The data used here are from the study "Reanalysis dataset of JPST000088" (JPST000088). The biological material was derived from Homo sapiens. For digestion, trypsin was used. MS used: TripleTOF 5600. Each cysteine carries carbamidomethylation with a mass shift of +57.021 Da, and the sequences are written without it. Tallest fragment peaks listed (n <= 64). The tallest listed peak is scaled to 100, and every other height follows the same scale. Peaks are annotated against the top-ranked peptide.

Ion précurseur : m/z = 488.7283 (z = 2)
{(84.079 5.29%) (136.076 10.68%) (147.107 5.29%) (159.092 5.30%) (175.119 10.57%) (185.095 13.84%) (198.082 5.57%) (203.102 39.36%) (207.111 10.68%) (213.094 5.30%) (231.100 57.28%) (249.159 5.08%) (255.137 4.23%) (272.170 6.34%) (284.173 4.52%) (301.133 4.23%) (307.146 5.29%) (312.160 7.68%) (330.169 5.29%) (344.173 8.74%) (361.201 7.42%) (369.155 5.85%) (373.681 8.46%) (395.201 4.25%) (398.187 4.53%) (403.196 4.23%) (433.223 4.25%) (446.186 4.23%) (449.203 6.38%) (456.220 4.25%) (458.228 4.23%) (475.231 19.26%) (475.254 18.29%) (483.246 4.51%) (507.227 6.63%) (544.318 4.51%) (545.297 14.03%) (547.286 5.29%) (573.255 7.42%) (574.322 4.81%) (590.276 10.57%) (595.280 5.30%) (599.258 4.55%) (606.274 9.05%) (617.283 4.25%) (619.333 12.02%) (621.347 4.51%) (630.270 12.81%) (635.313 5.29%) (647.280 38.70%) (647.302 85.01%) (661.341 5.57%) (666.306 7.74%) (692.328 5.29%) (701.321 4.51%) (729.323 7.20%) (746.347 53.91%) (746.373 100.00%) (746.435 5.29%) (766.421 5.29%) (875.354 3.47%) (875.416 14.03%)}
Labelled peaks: 175.119 -> y1+ | 361.201 -> y2+ | 590.276 -> y4+ | 647.280 -> y5+ | 746.347 -> y6+ | 373.681 -> y6++ | 875.416 -> y7+ | 231.100 -> b2+ | 330.169 -> b3+ | 344.173 -> y2-NH3+ | 573.255 -> y4-NH3+ | 630.270 -> y5-NH3+ | 729.323 -> y6-NH3+ | 312.160 -> b3-H2O+ | 203.102 -> a2+ | 159.092 -> immonium W
Call: TEVGDNWR, 0.99
PTMs: none
Theoretical neutral mass: 975.4410 Da
Mass error: +1.1 ppm
Bonds covered: 6 of 7
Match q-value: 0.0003
Source protein: Protein Hook homolog 3 (HOOK3, Q86VS8)
Protein positions: 63-70
Protein's organism: Homo sapiens
Measured neutral mass: 975.442 Da
Order not fixed by the main ion series: D5-N6